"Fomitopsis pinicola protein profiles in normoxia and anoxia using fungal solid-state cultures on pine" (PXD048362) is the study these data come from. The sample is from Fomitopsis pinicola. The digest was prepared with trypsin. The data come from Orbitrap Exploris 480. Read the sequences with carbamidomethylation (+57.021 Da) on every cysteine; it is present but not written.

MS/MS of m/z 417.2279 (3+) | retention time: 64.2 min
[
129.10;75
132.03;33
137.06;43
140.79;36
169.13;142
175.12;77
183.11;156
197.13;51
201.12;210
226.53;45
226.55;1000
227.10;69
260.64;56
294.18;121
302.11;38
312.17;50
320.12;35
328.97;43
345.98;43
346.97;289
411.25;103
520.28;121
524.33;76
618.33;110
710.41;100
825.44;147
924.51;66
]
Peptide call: EVPVDWLVHR
Confidence: 0.99
Other candidates: none
Chemical formula: C58H88N16O15; Monoisotopic mass: 1248.6615 Da; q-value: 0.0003; Protein: K Homology domain-containing protein (FOMPIDRAFT_1024915, S8FH79); Residues: 478-487; Neutral mass: 1248.662 Da
Fragment assignments:
[
129.10;75 = ?
132.03;33 = ?
137.06;43 = ?
140.79;36 = ?
169.13;142 = ?
175.12;77 = y1
183.11;156 = ?
197.13;51 = ?
201.12;210 = a2
226.53;45 = ?
226.55;1000 = ?
227.10;69 = ?
260.64;56 = ?
294.18;121 = ?
302.11;38 = ?
312.17;50 = ?
320.12;35 = ?
328.97;43 = ?
345.98;43 = ?
346.97;289 = ?
411.25;103 = y3
520.28;121 = ?
524.33;76 = y4
618.33;110 = ?
710.41;100 = y5
825.44;147 = y6
924.51;66 = y7
]